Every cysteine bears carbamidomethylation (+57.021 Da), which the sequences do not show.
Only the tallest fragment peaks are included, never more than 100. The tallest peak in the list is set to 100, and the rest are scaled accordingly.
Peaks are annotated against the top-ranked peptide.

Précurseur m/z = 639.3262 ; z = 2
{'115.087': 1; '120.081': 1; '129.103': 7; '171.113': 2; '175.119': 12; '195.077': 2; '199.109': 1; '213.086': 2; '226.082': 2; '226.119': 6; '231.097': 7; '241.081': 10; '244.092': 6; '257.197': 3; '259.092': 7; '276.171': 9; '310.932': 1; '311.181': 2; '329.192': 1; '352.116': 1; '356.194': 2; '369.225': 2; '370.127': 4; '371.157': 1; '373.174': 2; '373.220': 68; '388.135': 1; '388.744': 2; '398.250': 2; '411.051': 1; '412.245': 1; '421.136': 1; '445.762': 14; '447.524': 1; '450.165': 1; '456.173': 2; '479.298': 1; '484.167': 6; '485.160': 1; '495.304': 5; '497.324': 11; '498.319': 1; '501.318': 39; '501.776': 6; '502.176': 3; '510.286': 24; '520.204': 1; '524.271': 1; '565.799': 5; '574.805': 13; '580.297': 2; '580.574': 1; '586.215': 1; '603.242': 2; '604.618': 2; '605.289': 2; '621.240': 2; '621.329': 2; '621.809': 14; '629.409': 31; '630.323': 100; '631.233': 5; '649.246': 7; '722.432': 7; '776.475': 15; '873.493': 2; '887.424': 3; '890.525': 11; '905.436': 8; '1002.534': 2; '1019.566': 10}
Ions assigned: y1 = 175.119, y2 = 276.171, y3 = 373.220, y4 = 501.318, y5 = 629.409, y6 = 776.475, y6^2 = 388.744, y7 = 890.525, y7^2 = 445.762, y8 = 1019.566, y8^2 = 510.286, y9^2 = 574.805, b2 = 259.092, b3 = 388.135, b4 = 502.176, b5 = 649.246, b7 = 905.436, y3-17 = 356.194, y7-17 = 873.493, y8-17 = 1002.534, y8-17^2 = 501.776, y9-18^2 = 565.799, b2-18 = 241.081, b3-18 = 370.127, b4-18 = 484.167, b4-17 = 485.160, b5-18 = 631.233, b7-18 = 887.424, a2 = 231.097, p-18^2 = 630.323, internal PT-28 = 171.113, internal PT = 199.109, internal EN-18 = 226.082, internal EN = 244.092, internal KK = 257.197, internal EENF = 520.204, Imm-F = 120.081
Top hit: EEENFKKPTR (confident, 99%)
Formula: C55H88N16O19; Calculated monoisotopic mass: 1276.6412 Da; Precursor error: -2.6 ppm; Bond coverage: 9 of 9; Protein match: Mortality factor 4-like protein 2 (MORF4L2, Q15014); Position in protein: 17-26; Organism: Homo sapiens; Observed mass: 1276.638 Da; Order taken from the database: none

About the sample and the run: This one is from Homo sapiens. The experiment used HCD for fragmentation.